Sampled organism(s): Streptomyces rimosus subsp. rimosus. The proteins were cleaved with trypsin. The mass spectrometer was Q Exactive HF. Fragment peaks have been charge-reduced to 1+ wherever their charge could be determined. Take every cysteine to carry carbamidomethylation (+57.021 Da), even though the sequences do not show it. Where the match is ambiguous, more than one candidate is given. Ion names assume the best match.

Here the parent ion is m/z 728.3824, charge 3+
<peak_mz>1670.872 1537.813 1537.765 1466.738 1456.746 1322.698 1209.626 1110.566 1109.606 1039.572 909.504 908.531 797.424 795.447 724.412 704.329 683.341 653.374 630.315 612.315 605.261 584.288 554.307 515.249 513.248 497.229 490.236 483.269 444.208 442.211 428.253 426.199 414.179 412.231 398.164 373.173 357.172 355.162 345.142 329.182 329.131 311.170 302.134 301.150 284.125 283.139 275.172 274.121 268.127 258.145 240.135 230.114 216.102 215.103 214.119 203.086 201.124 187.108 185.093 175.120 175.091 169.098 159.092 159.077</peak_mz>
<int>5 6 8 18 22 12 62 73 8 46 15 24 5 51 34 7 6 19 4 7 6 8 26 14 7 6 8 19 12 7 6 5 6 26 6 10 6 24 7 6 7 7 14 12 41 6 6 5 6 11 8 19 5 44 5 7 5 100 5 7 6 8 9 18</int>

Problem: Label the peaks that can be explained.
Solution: 275.172 = y2+, 412.231 = y3+, 483.269 = y4+, 554.307 = y5+, 653.374 = y6+, 724.412 = y7+, 795.447 = y8+, 908.531 = y9+, 1039.572 = y10+, 215.103 = b2+, 302.134 = b3+, 373.173 = b4+, 444.208 = b5+, 515.249 = b6+, 258.145 = y2-NH3+, 284.125 = b3-H2O+, 355.162 = b4-H2O+, 426.199 = b5-H2O+, 187.108 = a2+, 159.077 = int. SA, 175.091 = int. AM-CO, 201.124 = int. SI, 203.086 = int. AM, 214.119 = int. AAA, 230.114 = int. SAA, 274.121 = int. AAM, 301.150 = int. SAAA, 329.182 = int. VSAA

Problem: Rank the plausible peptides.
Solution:
1. DVSAAAMAGSIVAMLAAVAAHQK (prob. 99%)